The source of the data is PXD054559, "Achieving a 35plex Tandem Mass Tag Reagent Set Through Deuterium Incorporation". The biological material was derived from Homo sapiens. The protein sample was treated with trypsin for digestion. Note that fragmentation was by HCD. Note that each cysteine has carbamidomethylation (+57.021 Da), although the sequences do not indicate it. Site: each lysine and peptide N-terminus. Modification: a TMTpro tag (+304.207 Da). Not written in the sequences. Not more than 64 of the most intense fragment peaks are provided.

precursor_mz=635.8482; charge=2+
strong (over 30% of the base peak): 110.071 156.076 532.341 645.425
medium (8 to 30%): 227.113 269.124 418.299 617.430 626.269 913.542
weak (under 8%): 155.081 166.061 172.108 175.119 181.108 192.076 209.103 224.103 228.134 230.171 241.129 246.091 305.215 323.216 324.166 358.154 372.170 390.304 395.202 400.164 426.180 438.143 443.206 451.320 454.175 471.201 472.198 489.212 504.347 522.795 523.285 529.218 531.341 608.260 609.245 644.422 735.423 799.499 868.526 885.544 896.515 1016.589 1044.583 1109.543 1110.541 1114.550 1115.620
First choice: INIPGNMAH
Reliability: 99%
Elemental formula: C49[13C]7H92N14[15N]2O15S
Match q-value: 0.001
Source protein: PHD and RING finger domain-containing protein 1 (PHRF1, Q9P1Y6)
Observed mass: 1269.682 Da
Order not shown by the fragments: none
Peak assignments:
* 110.071 = imm(H)
* 155.081 = int(PG)
* 156.076 = y1
* 209.103 = y2-18
* 227.113 = y2
* 228.134 = int(NI)
* 246.091 = int(NM)
* 269.124 = int(PGN)
* 305.215 = whole tag
* 358.154 = y3
* 390.304 = a1
* 400.164 = int(PGNM)
* 418.299 = b1
* 471.201 = int(PGNMA)
* 472.198 = y4
* 504.347 = a2
* 529.218 = y5
* 532.341 = b2
* 609.245 = y6-17
* 617.430 = a3
* 626.269 = y6
* 645.425 = b3
* 799.499 = b5
* 885.544 = a6
* 896.515 = b6-17
* 913.542 = b6
* 1016.589 = a7
* 1044.583 = b7
* 1115.620 = b8